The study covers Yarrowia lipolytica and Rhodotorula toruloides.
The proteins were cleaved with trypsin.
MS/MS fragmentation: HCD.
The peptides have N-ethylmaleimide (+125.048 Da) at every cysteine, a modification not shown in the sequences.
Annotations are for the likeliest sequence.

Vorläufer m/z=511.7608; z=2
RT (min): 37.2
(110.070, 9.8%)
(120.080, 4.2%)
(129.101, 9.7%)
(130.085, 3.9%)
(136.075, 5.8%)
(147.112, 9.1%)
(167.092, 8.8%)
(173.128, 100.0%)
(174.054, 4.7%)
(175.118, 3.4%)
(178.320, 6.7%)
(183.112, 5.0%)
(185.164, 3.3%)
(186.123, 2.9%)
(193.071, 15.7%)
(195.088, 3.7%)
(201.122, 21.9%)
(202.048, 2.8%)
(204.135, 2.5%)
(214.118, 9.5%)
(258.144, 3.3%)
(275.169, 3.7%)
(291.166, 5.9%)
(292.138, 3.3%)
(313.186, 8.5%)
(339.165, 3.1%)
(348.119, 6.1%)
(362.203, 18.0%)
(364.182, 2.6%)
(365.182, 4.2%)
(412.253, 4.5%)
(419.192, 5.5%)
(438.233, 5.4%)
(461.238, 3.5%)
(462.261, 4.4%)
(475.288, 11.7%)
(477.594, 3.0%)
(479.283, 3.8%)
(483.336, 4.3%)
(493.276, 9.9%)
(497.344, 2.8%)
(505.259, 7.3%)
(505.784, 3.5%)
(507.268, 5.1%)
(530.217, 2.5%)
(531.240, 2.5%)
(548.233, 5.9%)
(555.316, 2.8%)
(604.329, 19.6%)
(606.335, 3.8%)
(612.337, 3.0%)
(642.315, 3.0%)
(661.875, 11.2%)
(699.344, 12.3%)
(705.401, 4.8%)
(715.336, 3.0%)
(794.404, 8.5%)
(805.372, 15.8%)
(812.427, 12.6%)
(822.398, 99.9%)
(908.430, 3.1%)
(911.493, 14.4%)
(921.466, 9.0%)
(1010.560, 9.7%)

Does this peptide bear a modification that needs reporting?
Yes. To report: dioxidation on W3.

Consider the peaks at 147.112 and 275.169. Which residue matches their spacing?
That is a gap of 128.057, so it matches glutamine (Q) (residue mass 128.059).

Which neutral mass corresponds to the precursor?
1021.507 Da, which is the difference m/z − 1.00728 multiplied by 2.

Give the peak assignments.
mz,ion
147.112,y1 +K
275.169,y2 +Q
362.203,y3 +S
475.288,y4 +I
604.329,y5 +E
822.398,y6 +W[Dioxidation]
921.466,y7 +V
461.238,y7^2
201.122,b2 +TV
419.192,b3 +W[Dioxidation]
548.233,b4 +E
129.101,y1-H2O
130.085,y1-NH3
258.144,y2-NH3
805.372,y6-NH3
183.112,b2-H2O
530.217,b4-H2O
173.128,a2
348.119,internal W[Dioxidation]E

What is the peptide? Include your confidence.
TVW[Dioxidation]EISQK
Estimated confidence: 90%

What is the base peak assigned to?
The peak at m/z 173.128 belongs to a2, i.e. the first 2 residues (TV), charge 1+, minus CO.

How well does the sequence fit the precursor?
From the calculated m/z, 511.7613, an error of -1.0 ppm follows.